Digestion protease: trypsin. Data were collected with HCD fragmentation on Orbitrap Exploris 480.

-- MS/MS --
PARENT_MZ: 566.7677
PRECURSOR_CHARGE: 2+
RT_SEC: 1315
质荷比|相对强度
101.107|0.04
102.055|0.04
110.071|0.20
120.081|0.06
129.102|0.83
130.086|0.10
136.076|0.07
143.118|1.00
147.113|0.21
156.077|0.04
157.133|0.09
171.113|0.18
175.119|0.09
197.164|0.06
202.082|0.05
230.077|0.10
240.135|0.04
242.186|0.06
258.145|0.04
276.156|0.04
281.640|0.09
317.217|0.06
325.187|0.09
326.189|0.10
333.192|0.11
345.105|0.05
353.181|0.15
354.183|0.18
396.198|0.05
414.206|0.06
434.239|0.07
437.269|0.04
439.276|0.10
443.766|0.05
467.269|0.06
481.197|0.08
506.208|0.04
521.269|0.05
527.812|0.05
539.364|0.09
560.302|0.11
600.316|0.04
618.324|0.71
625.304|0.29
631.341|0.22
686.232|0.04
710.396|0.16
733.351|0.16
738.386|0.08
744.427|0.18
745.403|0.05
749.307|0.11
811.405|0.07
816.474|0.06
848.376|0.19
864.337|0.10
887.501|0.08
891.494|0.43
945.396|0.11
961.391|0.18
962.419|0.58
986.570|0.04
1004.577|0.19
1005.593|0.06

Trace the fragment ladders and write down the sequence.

Precursor record: m/z 566.7677 | charge 2+ | neutral mass 1131.521 Da.

The y-ion series, read from the C-terminus, with a start of 19.018 (water plus a proton):
y1 147.113: +128.095 = K
y2 333.192: +186.079 = W
y3 434.239: +101.047 = T
y4 521.269: +87.030 = S
y5 618.324: +97.055 = P
y6 733.351: +115.027 = D
y7 848.376: +115.025 = D
y8 962.419: +114.043 = N
Step from the last y ion to MH+: 170.11 = tentatively A + V, or G + L/I, order unknown

Together the steps give (170.11 Da)NDDPSTWK, with each open stretch written as its mass.

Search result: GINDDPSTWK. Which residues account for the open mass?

170.11: GI, 170.106 by calculation
Peptide mass: 1131.520 Da (calculated).

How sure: 0.99
Labelled peaks: a2 143.12; y1-H2O 129.10; y5 618.32; y8 962.42; y1 147.11; y7 848.38; b2 171.11; y6 733.35; y8-NH3 945.40; y2 333.19; y1-NH3 130.09; y3 434.24; y4 521.27; int NDD 345.11; K immonium 101.11; y5-H2O 600.32
Probable second peptide in the scan: KLFLAGADAVK (2+, m/z 566.84): b2 242.19; y3 317.22; y6 560.30; y7 631.34; y8 744.43; b9 887.50; y9 891.49; b10 986.57; y10 1004.58